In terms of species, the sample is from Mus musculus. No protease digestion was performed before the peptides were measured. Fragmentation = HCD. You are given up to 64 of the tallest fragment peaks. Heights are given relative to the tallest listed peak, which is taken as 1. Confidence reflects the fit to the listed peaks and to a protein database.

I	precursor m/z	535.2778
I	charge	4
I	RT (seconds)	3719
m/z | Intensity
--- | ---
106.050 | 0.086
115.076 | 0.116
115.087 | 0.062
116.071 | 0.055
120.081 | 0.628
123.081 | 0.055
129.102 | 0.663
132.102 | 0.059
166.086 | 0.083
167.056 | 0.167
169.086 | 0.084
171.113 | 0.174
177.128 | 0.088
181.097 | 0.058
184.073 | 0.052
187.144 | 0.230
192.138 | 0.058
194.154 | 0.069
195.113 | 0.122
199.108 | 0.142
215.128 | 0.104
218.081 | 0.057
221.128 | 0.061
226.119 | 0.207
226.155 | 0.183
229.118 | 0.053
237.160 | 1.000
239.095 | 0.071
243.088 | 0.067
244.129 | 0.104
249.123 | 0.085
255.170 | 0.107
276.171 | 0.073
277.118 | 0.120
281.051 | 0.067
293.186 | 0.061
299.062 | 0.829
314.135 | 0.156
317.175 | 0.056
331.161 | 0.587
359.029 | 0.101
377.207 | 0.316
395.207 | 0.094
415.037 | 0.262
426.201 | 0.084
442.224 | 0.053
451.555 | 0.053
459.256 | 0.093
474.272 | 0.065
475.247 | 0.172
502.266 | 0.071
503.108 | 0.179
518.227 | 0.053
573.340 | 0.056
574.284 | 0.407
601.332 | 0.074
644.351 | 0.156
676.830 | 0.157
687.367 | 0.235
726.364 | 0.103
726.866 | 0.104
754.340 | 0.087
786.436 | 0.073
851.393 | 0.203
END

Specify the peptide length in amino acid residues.
Residue count: 18.

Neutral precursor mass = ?
It comes to 2137.082 Da, via (m/z − 1.00728) × 4.

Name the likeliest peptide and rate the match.
#1 PTFKFDDPKFEVIDKPQS | confident, 99%

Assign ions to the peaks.
- y1, 106.05
- immonium F, 120.08
- a2, 171.11
- b2-H2O, 181.10
- b2, 199.11
- y4-H2O++, 221.13
- y3-NH3, 314.14
- y3, 331.16
- b7++, 426.20
- b11+++, 451.56
- y4, 459.26
- b4, 474.27
- int(PKFE), 502.27
- y5, 574.28
- int(PKFEV), 601.33
- y11++, 644.35
- b11++, 676.83
- y6, 687.37
- b12++, 726.36
- b12++ isotope, 726.87
- y7, 786.44
- b7, 851.39